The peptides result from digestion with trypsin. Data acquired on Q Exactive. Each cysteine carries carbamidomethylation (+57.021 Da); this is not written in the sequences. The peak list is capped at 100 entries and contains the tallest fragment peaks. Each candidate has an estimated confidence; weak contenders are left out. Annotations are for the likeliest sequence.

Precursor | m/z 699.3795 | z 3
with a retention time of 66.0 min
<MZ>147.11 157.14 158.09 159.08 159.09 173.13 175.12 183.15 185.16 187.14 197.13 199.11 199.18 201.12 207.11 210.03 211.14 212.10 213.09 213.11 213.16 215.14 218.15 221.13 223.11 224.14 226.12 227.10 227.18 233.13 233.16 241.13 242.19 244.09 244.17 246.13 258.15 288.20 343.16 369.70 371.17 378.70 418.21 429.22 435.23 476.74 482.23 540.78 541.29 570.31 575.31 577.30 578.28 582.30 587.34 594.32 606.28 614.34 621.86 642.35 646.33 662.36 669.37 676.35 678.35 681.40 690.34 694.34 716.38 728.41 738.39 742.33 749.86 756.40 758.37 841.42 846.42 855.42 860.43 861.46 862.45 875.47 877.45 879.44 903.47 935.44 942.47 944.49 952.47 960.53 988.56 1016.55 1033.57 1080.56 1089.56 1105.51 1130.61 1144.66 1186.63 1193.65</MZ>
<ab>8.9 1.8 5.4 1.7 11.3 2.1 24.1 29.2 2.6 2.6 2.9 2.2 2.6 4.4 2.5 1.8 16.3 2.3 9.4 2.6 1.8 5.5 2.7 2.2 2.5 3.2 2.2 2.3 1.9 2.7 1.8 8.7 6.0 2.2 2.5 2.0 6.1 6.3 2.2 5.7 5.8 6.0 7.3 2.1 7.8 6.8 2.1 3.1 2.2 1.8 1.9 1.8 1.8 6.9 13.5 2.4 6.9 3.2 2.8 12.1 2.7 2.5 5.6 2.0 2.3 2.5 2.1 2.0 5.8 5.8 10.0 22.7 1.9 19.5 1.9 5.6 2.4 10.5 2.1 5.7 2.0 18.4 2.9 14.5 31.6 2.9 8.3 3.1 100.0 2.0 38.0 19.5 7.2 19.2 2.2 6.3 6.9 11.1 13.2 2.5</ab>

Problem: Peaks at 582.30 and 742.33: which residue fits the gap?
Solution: Here the gap is 160.03, a match for cysteine (C) with carbamidomethylation with its residue mass of 160.03.

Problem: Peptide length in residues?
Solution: The peptide has 17 residues.

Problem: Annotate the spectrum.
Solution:
y1-NH3	158.09
int SL-CO	173.13
y1	175.12
int PI-CO	183.15
int SL	201.12
int PI	211.14
b4-NH3++	213.11
b2-NH3	241.13
int IK	242.19
b2	258.15
b7-H2O++	369.70
int PIC	371.17
b7++	378.70
y3-NH3	418.21
y3	435.23
y7++	476.74
y8++	540.78
y4	582.30
b6	669.37
a7	728.41
b7-H2O	738.39
y5	742.33
b7	756.40
y6	855.42
y14-H2O++	862.45
a8	875.47
b8	903.47
y7-NH3	935.44
y7	952.47
a9	988.56
b9	1016.55
y8	1080.56
b10	1144.66
y9	1193.65

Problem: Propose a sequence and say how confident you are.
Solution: TRPSLNSFIKPICFPYR, 0.90